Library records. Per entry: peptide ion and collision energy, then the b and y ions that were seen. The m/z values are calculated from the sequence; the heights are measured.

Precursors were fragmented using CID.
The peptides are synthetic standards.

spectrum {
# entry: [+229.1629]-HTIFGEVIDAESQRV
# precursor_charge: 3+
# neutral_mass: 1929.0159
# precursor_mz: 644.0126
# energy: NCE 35
Peak m/z	rel. int.	Ion
274.1874	0.07	y2
364.7183	0.03	b4^2+
393.2290	0.07	b5^2+
402.2459	0.13	y3
457.7503	0.50	b6^2+
459.2380	0.10	y8^2+
489.2780	0.33	y4
507.2845	1.00	b7^2+
563.8265	0.40	b8^2+
573.2935	0.07	y10^2+
581.3608	0.17	b3
601.8042	0.03	y11^2+
618.3206	0.33	y5
621.3400	0.93	b9^2+
656.8586	0.33	b10^2+
675.3384	0.03	y12^2+
689.3577	0.27	y6
721.3799	0.87	b11^2+
728.4293	0.07	b4
764.8959	0.40	b12^2+
804.3846	0.53	y7
828.9252	0.33	b13^2+
906.9757	0.17	b14^2+
914.4933	0.13	b6
917.4687	0.30	y8
1013.5618	0.13	b7
1016.5371	0.03	y9
}

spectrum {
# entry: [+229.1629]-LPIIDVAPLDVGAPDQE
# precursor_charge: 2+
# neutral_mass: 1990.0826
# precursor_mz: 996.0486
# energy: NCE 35
Peak m/z	rel. int.	Ion
343.2543	0.03	b1
488.1987	0.59	y4
553.3911	0.06	b3
559.2358	0.08	y5
616.2573	0.32	y6
666.4752	0.07	b4
715.3257	0.10	y7
781.5021	0.03	b5
830.3527	0.14	y8
880.5705	0.33	b6
943.4367	0.01	y9
951.6076	1.00	b7
1040.4895	0.91	y10
1111.5266	0.25	y11
1161.7445	0.17	b9
1210.5950	0.02	y12
1276.7714	0.13	b10
1325.6219	0.06	y13
1375.8398	0.59	b11
1432.8613	0.09	b12
1438.7061	0.03	y14
1503.8984	0.68	b13
1648.8429	0.04	y16
}

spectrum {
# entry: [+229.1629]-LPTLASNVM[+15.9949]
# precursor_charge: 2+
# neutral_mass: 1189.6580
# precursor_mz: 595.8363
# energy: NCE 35
Peak m/z	rel. int.	Ion
265.1216	0.18	y2
343.2543	0.29	b1
379.1646	0.09	y3
466.1966	0.35	y4
537.2337	0.16	y5
541.3547	0.11	b3
650.3178	0.07	y6
654.4388	0.18	b4
725.4759	0.56	b5
812.5079	0.20	b6
848.4182	0.44	y8
926.5508	0.44	b7
1025.6193	1.00	b8
}

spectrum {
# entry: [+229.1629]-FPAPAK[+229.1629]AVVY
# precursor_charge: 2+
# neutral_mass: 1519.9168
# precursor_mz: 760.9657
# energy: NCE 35
Peak m/z	rel. int.	Ion
377.2386	0.44	b1
474.2914	0.02	b2
488.8051	0.03	y7^2+
535.8418	0.10	b6^2+
545.3285	0.10	b3
571.3604	0.28	b7^2+
572.8500	0.06	y9^2+
620.8945	0.77	b8^2+
670.4288	1.00	b9^2+
713.4184	0.02	b5
808.5130	0.03	y5
976.6029	0.20	y7
1047.6400	0.03	y8
1144.6927	0.80	y9
}

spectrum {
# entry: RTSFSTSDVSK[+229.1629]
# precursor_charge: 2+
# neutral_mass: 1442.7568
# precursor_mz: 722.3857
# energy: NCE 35
Peak m/z	rel. int.	Ion
376.2757	1.00	y1
433.2451	0.03	y6^2+
476.7611	0.16	y7^2+
491.2354	0.01	b9^2+
492.2565	0.12	b4
534.7515	0.03	b10^2+
593.8113	0.03	y9^2+
644.3351	0.01	y10^2+
677.4031	0.36	y4
680.3362	0.03	b6
767.3682	0.11	b7
882.3952	0.02	b8
952.5148	0.09	y7
1068.4956	0.32	b10
1287.6630	0.12	y10
}

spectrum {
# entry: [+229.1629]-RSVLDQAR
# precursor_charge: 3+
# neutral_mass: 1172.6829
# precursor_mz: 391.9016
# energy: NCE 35
Peak m/z	rel. int.	Ion
175.1190	0.10	y1
193.6393	0.06	b1^2+
237.1553	0.06	b2^2+
246.1561	0.04	y2
286.6895	0.04	b3^2+
301.6665	0.01	y5^2+
343.2315	0.06	b4^2+
351.2007	0.05	y6^2+
374.2146	0.40	y3
400.7450	1.00	b5^2+
464.7743	0.26	b6^2+
473.3033	0.02	b2
489.2416	0.19	y4
500.2929	0.19	b7^2+
602.3256	0.07	y5
701.3940	0.03	y6
788.4261	0.01	y7
}

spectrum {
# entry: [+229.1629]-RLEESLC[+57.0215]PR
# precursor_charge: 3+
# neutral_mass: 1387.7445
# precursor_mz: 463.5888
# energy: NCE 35
Peak m/z	rel. int.	Ion
175.1190	0.10	y1
193.6393	0.15	b1^2+
216.6048	0.02	y3^2+
250.1813	0.04	b2^2+
272.1717	0.27	y2
273.1469	0.05	y4^2+
314.7026	0.56	b3^2+
316.6629	0.01	y5^2+
379.2239	0.55	b4^2+
381.1842	0.01	y6^2+
386.2713	0.03	b1
422.7399	0.28	b5^2+
432.2024	0.55	y3
445.7055	0.03	y7^2+
479.2820	0.33	b6^2+
499.3554	0.02	b2
545.2864	1.00	y4
559.2973	0.63	b7^2+
607.8237	0.11	b8^2+
628.3979	0.02	b3
632.3185	0.79	y5
757.4406	0.02	b4
761.3610	0.29	y6
844.4726	0.03	b5
890.4036	0.03	y7
957.5566	0.05	b6
1003.4877	0.04	y8
}

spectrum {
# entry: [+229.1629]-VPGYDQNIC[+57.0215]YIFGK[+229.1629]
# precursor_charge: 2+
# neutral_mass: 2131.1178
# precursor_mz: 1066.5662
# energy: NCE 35
Peak m/z	rel. int.	Ion
329.2386	0.17	b1
376.2757	0.05	y1
433.2972	0.23	y2
483.3128	0.02	b3
580.3656	0.30	y3
646.3762	0.03	b4
693.4497	0.14	y4
761.4031	0.28	b5
856.5130	0.14	y5
889.4617	0.03	b6
902.4505	1.00	y13^2+
1003.5046	0.08	b7
1016.5436	0.36	y6
1116.5887	0.07	b8
1129.6277	0.10	y7
1243.6707	0.11	y8
1276.6194	0.04	b9
1371.7292	0.33	y9
1439.6826	0.06	b10
1486.7562	0.08	y10
1552.7667	0.09	b11
1649.8195	0.02	y11
1699.8352	0.05	b12
1706.8409	0.02	y12
1756.8566	0.02	b13
1803.8937	0.67	y13
}

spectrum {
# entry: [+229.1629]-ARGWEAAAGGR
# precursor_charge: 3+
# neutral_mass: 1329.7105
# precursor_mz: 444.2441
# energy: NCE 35
Peak m/z	rel. int.	Ion
175.1190	0.17	y1
216.1217	0.02	y5^2+
229.1579	0.16	b2^2+
232.1404	0.03	y2
251.6402	0.01	y6^2+
257.6686	0.13	b3^2+
289.1619	0.19	y3
301.2073	0.04	b1
350.7083	0.11	b4^2+
360.1990	0.46	y4
409.2012	0.15	y8^2+
415.2296	1.00	b5^2+
431.2361	0.67	y5
437.7119	0.07	y9^2+
450.7481	0.19	b6^2+
457.3084	0.03	b2
486.2667	0.56	b7^2+
502.2732	0.88	y6
514.3299	0.05	b3
515.7625	0.08	y10^2+
521.7852	0.50	b8^2+
550.2960	0.73	b9^2+
578.8067	0.77	b10^2+
631.3158	0.14	y7
700.4092	0.01	b4
817.3951	0.05	y8
829.4518	0.02	b5
874.4166	0.08	y9
900.4889	0.01	b6
971.5260	0.03	b7
}

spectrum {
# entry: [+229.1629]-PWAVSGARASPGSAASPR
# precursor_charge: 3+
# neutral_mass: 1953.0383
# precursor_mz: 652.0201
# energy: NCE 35
Peak m/z	rel. int.	Ion
272.1717	0.05	y2
359.2037	0.02	y3
371.6957	0.06	y8^2+
415.2118	0.01	y9^2+
430.2408	0.04	y4
501.2780	0.04	y5
513.3023	0.14	b2
527.8034	0.18	b8^2+
528.7809	0.10	y11^2+
563.3220	0.04	b9^2+
564.2994	0.04	y12^2+
584.3394	0.25	b3
588.3100	0.06	y6
592.8102	0.08	y13^2+
606.8380	0.12	b10^2+
636.3262	0.19	y14^2+
645.3315	0.04	y7
655.3644	0.02	b11^2+
683.4078	0.23	b4
685.8604	0.14	y15^2+
721.3790	0.23	y16^2+
727.3911	0.11	b13^2+
742.3842	0.43	y8
762.9097	0.19	b14^2+
770.4398	0.10	b5
798.4282	0.24	b15^2+
814.4186	0.14	y17^2+
827.4613	0.24	b6
829.4163	0.21	y9
841.9442	0.33	b16^2+
890.4706	0.30	b17^2+
898.4984	0.89	b7
900.4534	1.00	y10
1212.6687	0.02	b10
}

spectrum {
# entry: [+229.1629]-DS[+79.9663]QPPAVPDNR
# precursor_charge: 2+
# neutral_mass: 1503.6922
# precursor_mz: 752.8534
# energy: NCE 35
Peak m/z	rel. int.	Ion
289.1619	0.62	y2
345.1971	0.31	b1
404.1888	0.01	y3
501.2416	0.76	y4
512.1955	0.11	b2
580.7584	0.03	y10^2+
600.3100	0.18	y5
640.2541	0.12	b3
671.3471	0.04	y6
737.3068	0.09	b4
768.3999	0.08	y7
865.4526	1.00	y8
905.3967	0.17	b6
993.5112	0.25	y9
1004.4651	0.76	b7
1101.5179	0.01	b8
1160.5095	0.17	y10
1216.5448	0.43	b9
1330.5878	0.03	b10
}